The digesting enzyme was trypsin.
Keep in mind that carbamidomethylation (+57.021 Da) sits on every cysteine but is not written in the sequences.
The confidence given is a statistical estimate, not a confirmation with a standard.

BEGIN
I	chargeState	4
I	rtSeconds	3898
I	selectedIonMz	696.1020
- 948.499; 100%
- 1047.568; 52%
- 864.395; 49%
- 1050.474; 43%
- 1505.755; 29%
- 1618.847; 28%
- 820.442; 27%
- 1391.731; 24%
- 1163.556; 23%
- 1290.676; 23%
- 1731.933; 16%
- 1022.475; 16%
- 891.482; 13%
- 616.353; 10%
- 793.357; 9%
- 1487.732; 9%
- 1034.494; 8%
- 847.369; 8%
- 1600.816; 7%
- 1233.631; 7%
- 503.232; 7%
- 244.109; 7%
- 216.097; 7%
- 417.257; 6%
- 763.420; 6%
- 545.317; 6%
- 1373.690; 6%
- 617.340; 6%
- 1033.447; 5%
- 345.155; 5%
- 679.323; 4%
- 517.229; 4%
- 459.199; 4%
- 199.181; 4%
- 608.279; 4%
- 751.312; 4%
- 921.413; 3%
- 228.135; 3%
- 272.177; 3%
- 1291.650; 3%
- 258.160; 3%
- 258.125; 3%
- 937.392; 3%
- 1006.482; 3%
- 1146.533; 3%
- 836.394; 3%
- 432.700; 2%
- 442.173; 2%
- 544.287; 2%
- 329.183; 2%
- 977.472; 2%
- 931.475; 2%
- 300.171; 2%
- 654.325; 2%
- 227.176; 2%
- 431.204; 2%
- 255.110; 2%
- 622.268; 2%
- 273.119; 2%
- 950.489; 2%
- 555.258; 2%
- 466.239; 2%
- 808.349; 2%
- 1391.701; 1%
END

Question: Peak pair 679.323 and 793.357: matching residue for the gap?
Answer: Measured gap 114.034 versus residue mass 114.043: a match to asparagine (N).

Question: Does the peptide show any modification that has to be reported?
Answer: None.

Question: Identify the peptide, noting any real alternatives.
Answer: IENHNANAWLLNTGWVGAGFAQGGKR (0.99)

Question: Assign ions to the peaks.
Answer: 199.181 [int(LL-CO)], 216.097 [int(NT)], 227.176 [int(LL)], 228.135 [int(LN)], 244.109 [int(GW)], 255.110 [int(NTG-H2O)], 258.125 [int(AW)], 273.119 [int(NTG)], 300.171 [y6-NH3²⁺], 329.183 [a3], 345.155 [int(TGW)], 417.257 [y4], 432.700 [b8²⁺], 459.199 [int(NTGW)], 466.239 [y10-NH3²⁺], 517.229 [b9-NH3²⁺], 545.317 [y5], 608.279 [b5], 616.353 [y6], 679.323 [b6], 763.420 [y7], 793.357 [b7], 820.442 [y8], 847.369 [b8-NH3], 864.395 [b8], 891.482 [y9], 931.475 [y10-NH3], 948.499 [y10], 1022.475 [a9], 1033.447 [b9-NH3], 1047.568 [y11], 1050.474 [b9], 1146.533 [b10-NH3], 1163.556 [b10], 1290.676 [y13], 1373.690 [y14-H2O], 1391.731 [y14], 1487.732 [y15-H2O], 1505.755 [y15], 1600.816 [y16-H2O], 1618.847 [y16], 1731.933 [y17]

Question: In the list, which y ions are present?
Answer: y4, y5, y6, y7, y8, y9, y10, y11, y13, y14, y15, y16 and y17.

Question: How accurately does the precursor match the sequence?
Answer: The error is -3.8 ppm relative to the theoretical m/z of 696.1047.